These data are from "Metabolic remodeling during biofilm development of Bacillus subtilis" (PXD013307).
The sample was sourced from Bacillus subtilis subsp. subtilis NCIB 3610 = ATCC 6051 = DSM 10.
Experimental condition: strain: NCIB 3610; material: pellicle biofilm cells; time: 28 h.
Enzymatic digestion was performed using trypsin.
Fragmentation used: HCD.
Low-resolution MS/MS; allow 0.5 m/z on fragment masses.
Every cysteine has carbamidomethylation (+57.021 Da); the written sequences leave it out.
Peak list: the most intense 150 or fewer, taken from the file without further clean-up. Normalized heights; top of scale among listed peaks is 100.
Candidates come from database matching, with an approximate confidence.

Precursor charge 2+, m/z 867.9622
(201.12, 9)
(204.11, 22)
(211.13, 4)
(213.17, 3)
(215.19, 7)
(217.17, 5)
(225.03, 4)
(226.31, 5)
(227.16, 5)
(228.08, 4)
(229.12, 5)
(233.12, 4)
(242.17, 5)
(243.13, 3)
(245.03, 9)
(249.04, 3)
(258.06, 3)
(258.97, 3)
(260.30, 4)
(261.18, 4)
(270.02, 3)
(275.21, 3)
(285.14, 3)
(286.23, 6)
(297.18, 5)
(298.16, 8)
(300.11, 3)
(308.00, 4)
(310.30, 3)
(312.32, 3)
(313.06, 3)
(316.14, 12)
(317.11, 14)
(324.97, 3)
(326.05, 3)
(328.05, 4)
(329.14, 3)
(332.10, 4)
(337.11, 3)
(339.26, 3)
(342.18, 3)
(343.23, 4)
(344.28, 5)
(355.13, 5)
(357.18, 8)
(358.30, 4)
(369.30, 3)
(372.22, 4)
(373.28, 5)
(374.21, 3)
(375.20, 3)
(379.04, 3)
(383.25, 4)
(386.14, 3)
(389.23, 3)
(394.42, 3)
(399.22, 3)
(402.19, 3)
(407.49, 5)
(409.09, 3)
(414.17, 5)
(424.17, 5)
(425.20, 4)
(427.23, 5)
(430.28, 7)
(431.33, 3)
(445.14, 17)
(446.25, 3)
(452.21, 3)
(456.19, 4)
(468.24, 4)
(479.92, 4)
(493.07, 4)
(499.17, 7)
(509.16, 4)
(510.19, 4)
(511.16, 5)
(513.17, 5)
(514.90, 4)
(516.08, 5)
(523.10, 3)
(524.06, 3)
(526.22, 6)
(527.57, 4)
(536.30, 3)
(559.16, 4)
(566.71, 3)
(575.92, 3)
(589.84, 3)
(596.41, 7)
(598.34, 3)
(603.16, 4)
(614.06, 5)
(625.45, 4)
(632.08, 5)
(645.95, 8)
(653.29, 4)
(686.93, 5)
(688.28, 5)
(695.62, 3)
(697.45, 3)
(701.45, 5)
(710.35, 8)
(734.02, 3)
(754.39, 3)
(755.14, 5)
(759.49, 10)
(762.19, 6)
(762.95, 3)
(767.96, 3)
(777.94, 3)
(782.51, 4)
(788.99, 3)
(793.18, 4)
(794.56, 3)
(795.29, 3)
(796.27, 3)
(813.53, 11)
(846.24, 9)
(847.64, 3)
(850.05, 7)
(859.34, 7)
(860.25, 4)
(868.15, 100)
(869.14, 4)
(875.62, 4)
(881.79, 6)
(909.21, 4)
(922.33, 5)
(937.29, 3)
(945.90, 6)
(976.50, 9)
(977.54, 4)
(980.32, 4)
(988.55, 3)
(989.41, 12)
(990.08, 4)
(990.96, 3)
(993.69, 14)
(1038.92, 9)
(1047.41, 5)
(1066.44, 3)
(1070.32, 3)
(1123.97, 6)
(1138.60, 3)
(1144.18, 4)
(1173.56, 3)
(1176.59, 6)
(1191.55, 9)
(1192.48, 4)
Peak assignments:
- y2, 204.11
- y3, 317.11
- y4, 430.28
- y6, 688.28
- y7, 759.49
- y9, 993.69
- y10, 1191.55
- y10 2+, 596.41
- y11 2+, 645.95
- y12 2+, 710.35
- b2, 201.12
- b3, 316.14
- b4, 445.14
- b7, 813.53
- b8, 976.50
- b10, 1176.59
- b3-H2O, 298.16
- b4-H2O, 427.23
- b5-H2O, 526.22
- precursor-H2O 2+, 859.34
- b4 M+1, 446.25
- b8 M+1, 977.54
- y10 M+1, 1192.48
Top candidate: SLDEVK[Butyryl]AYAEELLGK - 85%
Calculated mass: 1733.9087 Da
Precursor error: +0.6 ppm
Residues whose order the peaks leave open: S1-L2, G14-K15